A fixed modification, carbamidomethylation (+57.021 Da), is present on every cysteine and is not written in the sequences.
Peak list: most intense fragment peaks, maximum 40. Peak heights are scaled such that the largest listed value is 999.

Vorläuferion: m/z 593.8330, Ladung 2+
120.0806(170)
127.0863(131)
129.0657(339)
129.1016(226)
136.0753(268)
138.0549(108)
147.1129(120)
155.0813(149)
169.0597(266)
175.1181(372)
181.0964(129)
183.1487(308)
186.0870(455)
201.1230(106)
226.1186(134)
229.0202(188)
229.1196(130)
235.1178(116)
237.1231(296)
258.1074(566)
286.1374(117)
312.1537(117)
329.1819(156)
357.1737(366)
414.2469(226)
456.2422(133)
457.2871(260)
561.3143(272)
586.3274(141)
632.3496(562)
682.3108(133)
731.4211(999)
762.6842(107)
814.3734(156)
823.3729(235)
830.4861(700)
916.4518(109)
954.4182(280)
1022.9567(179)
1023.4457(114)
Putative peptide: AGEVVVAFPAAR
Confidence in the match: very strong
Alternatives: none
Calculated mass: 1185.6506 Da
Error: +0.7 ppm
Explained intensity: 52%
Bonds covered: 8 of 11
Source protein: Myocardin-related transcription factor A (MRTFA, Q969V6)
Location: 403-414
Measured neutral mass: 1185.651 Da
Assignments: 120.0806 imm(F); 129.0657 b2+; 175.1181 y1+; 201.1230 int. EV-CO; 229.1196 int. EV; 258.1074 b3+; 286.1374 int. GEV; 329.1819 a4+; 357.1737 b4+; 414.2469 y4+; 456.2422 b5+; 561.3143 y5+; 632.3496 y6+; 731.4211 y7+; 830.4861 y8+

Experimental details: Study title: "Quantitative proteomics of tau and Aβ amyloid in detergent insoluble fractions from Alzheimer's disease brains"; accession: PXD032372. Taxon: Homo sapiens. Recorded for this sample: material: frontal cortex; clinical group: Alzheimer's disease. Digest: trypsin. Peptides were fragmented with HCD and the spectra were recorded on Orbitrap Eclipse.